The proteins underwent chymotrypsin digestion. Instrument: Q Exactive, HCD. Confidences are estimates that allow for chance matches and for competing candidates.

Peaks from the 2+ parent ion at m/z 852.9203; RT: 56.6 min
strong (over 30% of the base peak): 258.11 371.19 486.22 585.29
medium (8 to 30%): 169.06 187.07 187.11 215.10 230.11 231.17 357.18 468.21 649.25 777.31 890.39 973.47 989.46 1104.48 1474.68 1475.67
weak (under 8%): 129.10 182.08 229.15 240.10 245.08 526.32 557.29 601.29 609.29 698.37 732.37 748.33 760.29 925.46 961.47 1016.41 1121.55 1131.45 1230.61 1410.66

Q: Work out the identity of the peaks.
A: [(231.17, "y2 +VL"), (732.37, "y6"), (187.07, "b2 +[+42.0106]-SG"), (258.11, "b3 +A"), (371.19, "b4 +L"), (486.22, "b5 +D"), (585.29, "b6 +V"), (698.37, "b7 +L"), (973.47, "b9 +QM[+15.9949]"), (1230.61, "b11 +KE"), (1474.68, "b13 +ED"), (989.46, "y8-H2O"), (169.06, "b2-H2O"), (240.10, "b3-H2O"), (468.21, "b5-H2O"), (230.11, "a3"), (557.29, "a6"), (187.11, "internal DV-CO"), (215.10, "internal DV"), (245.08, "internal ED"), (357.18, "internal GALD"), (1475.67, "b13 M+1")]

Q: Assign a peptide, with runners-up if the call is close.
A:
#1 [+42.0106]-SGALDVLQM[+15.9949]KEEDVL, very high, 99%